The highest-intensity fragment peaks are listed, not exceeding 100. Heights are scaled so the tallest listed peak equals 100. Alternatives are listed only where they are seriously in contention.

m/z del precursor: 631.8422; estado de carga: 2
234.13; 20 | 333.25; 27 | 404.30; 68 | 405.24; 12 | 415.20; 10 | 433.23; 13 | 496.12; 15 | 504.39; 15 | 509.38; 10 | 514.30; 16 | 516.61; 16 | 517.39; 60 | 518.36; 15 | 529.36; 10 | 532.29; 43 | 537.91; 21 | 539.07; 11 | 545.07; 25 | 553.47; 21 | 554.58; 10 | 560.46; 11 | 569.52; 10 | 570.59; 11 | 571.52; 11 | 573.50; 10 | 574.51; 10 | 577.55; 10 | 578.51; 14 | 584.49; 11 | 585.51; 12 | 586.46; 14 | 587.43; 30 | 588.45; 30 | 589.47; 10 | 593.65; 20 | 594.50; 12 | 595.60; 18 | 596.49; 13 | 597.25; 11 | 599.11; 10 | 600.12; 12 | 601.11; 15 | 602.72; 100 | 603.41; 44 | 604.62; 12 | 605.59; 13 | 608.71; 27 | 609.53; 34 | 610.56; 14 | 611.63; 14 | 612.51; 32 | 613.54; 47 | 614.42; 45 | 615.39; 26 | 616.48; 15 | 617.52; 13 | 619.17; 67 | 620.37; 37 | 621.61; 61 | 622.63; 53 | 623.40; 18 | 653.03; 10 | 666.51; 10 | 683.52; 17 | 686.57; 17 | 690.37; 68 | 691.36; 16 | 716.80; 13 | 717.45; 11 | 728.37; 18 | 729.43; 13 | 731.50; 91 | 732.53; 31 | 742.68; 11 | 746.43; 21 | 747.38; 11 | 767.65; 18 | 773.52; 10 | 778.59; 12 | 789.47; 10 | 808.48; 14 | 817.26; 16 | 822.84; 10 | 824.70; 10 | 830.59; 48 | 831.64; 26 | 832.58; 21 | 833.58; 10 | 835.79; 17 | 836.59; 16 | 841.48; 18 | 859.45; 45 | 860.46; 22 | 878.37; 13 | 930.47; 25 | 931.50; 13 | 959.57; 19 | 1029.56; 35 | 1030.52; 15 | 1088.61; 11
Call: SSEEVTLLAVSK (prob. 99%)
Modified residues: none
Calculated monoisotopic mass: 1261.6765 Da
Precursor mass error: -5.3 ppm
Explained intensity: 32%
Bonds covered: 8 of 11
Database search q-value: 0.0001
Observed mass: 1261.670 Da
Stretches of unproven order: T6-L7, S11-K12
Fragment annotation: 234.13 (y2), 333.25 (y3), 404.30 (y4), 415.20 (b4-H2O), 433.23 (b4), 514.30 (b5-H2O), 517.39 (y5), 518.36 (y5 isotope), 532.29 (b5), 728.37 (b7-H2O), 731.50 (y7), 732.53 (y7 isotope), 746.43 (b7), 747.38 (b7 isotope), 830.59 (y8), 831.64 (y8 isotope), 841.48 (b8-H2O), 859.45 (b8), 860.46 (b8 isotope), 930.47 (b9), 931.50 (b9 isotope), 959.57 (y9), 1029.56 (b10), 1030.52 (b10 isotope), 1088.61 (y10)

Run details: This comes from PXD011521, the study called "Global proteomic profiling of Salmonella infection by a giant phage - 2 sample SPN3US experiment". The enzyme used for digestion was trypsin. Spectra were acquired on LTQ Orbitrap Velos. Fragment tolerance: 0.5 m/z.